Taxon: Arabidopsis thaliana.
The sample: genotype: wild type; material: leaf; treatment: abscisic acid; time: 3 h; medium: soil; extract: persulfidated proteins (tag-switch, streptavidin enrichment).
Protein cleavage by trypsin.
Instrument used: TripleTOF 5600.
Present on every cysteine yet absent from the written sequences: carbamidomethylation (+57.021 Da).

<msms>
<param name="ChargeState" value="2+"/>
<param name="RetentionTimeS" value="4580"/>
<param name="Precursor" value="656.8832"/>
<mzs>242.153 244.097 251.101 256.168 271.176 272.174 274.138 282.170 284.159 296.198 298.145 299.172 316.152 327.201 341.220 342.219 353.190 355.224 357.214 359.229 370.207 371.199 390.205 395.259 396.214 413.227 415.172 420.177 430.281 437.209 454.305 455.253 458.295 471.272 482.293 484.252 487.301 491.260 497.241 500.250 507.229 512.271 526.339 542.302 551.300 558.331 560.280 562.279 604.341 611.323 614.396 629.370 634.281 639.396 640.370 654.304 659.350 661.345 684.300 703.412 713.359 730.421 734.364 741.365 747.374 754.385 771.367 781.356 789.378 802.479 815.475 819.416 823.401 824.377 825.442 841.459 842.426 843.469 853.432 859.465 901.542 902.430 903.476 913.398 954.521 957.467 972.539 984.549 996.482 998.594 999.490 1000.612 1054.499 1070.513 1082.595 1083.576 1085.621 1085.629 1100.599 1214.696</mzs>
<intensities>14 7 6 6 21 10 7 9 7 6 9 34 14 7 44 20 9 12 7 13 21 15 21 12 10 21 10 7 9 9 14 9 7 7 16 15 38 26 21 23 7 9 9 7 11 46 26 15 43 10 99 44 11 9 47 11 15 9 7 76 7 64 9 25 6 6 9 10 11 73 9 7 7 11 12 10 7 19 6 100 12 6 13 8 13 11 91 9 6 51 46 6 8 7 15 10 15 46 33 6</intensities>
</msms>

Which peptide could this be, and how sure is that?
{"VLQLETAAGAAIR": 0.99}

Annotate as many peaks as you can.
430.281 y_4, 487.301 y_5, 558.331 y_6, 629.370 y_7, 730.421 y_8, 859.465 y_9, 972.539 y_10, 1100.599 y_11, 341.220 b_3, 454.305 b_4, 954.521 b_10, 271.176 y_2-NH3, 342.219 y_3-NH3, 841.459 y_9-H2O, 842.426 y_9-NH3, 1082.595 y_11-H2O, 1083.576 y_11-NH3, 542.302 y_11-NH3++

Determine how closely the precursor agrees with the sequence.
m/z (calc) = 656.8828; error = +0.6 ppm.

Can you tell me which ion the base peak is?
Peak m/z 859.465 -> y_9: the last 9 residues (ETAAGAAIR), charge 1+.